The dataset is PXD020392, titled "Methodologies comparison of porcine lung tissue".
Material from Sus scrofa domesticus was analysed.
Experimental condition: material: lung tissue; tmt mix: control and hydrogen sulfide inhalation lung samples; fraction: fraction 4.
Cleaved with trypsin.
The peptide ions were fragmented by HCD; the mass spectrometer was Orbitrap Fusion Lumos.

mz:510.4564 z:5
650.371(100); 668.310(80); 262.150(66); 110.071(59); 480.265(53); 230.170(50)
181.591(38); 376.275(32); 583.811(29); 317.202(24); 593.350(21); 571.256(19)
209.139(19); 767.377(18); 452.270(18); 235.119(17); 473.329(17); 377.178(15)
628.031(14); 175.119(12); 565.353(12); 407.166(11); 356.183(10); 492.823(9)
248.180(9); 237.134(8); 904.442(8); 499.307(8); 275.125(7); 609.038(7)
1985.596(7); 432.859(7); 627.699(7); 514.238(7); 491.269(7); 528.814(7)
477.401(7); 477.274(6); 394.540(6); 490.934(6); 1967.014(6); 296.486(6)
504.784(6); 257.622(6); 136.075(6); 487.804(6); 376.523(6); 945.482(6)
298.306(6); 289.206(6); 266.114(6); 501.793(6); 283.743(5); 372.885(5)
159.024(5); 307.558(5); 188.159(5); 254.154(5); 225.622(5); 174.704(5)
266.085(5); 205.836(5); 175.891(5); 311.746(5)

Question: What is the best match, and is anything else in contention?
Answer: [+229.1629]-SYLGPPHQGPPM[+15.9949]HHVPGHDSR (prob. 99%)

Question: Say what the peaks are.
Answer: immonium H (110.07) | immonium Y (136.08) | y1 (175.12) | HV-CO internal (209.14) | whole tag (230.17) | PH internal (235.12) | HV internal (237.13) | y4 2+ (257.62) | y2 (262.15) | HH internal (275.13) | a1 (289.21) | b1 (317.20) | y3 (377.18) | PGHD internal (407.17) | a2 (452.27) | b2 (480.27) | b7 2+ (491.27) | y4 (514.24) | a3 (565.35) | y5 (571.26) | b9 2+ (583.81) | b3 (593.35) | b4 (650.37) | y6 (668.31) | y7 (767.38) | y8 (904.44)

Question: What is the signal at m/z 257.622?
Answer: m/z 257.622 is due to y4 2+, that is, the last 4 residues (HDSR), charge 2+.

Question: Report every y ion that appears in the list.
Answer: y1, y2, y3, y4, y5, y6, y7 and y8.